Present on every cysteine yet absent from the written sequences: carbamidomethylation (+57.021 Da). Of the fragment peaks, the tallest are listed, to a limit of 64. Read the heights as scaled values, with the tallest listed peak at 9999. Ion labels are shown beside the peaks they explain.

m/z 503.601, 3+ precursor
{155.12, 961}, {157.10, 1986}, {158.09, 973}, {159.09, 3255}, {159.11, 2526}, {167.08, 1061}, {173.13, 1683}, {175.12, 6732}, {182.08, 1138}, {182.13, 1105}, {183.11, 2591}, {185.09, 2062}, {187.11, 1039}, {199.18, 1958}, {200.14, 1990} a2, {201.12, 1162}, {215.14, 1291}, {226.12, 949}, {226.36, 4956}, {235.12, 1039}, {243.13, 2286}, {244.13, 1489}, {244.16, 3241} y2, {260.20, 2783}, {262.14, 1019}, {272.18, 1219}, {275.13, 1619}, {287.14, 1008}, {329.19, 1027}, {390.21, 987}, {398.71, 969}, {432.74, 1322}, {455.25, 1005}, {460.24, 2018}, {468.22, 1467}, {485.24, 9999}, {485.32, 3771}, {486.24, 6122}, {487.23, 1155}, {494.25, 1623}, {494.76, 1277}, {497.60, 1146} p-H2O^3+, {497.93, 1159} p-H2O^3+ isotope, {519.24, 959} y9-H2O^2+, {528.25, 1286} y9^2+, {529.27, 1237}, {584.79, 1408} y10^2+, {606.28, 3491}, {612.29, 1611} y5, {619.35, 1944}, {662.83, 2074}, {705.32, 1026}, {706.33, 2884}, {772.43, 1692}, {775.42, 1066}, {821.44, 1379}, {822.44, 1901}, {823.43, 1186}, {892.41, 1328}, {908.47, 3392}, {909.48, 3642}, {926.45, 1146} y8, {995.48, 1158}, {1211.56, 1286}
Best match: QVLLENSLHCAPK - 90%
Modifications: only the fixed ones | Molecular formula: C65H109N19O20S | Calculated mass: 1507.7817 Da | Residues whose order the peaks leave open: Q1-L3, N6-L8, H9-A11, P12-K13

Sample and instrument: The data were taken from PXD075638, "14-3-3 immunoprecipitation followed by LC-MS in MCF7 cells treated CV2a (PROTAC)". Origin (species): Homo sapiens. Conditions of this sample: strain: MCF7; material: cells; extract: pan-14-3-3 immunoprecipitation. Protein digestion was performed with trypsin. Spectra from Orbitrap Exploris 480, fragmentation method HCD.